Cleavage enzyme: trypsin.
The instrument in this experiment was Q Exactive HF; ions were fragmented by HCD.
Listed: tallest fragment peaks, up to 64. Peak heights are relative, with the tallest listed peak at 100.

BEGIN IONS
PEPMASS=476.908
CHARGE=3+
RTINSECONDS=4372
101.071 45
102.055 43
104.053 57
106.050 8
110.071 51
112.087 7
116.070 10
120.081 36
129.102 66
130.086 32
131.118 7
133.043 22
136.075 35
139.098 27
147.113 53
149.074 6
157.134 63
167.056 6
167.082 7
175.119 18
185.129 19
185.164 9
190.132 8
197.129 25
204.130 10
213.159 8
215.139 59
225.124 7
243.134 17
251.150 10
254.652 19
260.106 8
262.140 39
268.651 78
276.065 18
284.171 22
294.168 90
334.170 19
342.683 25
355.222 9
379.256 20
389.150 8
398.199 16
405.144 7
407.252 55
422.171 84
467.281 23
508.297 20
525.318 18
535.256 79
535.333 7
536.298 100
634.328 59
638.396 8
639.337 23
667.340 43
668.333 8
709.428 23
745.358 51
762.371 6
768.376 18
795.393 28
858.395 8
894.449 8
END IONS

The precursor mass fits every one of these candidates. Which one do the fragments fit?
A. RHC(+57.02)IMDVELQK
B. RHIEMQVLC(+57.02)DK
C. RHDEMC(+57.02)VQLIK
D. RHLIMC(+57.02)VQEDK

Option B, RHIEMQVLC(+57.02)DK. The matched b and y ions number 2 for A, 14 for B, 2 for C and 5 for D.

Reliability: firm
Annotated peaks: 147.113 = y1 +K; 262.140 = y2 +D; 422.171 = y3 +C(+57.02); 535.256 = y4 +L; 634.328 = y5 +V; 294.168 = b2 +RH; 407.252 = b3 +I; 204.130 = b3++; 536.298 = b4 +E; 268.651 = b4++; 667.340 = b5 +M; 334.170 = b5++; 795.393 = b6 +Q; 398.199 = b6++; 129.102 = y1-H2O; 130.086 = y1-NH3; 405.144 = y3-NH3; 745.358 = y6-NH3; 379.256 = a3; 508.297 = a4; 639.337 = a5; 185.164 = int(VL-CO); 213.159 = int(VL); 215.139 = int(IE-CO); 225.124 = int(IE-H2O); 243.134 = int(IE); 251.150 = int(HI); 260.106 = int(MQ); 276.065 = int(C(+57.02)D); 389.150 = int(EMQ); 101.071 = Q immonium; 102.055 = E immonium; 104.053 = M immonium; 110.071 = H immonium; 112.087 = R-NH3 immonium; 133.043 = C(cam) immonium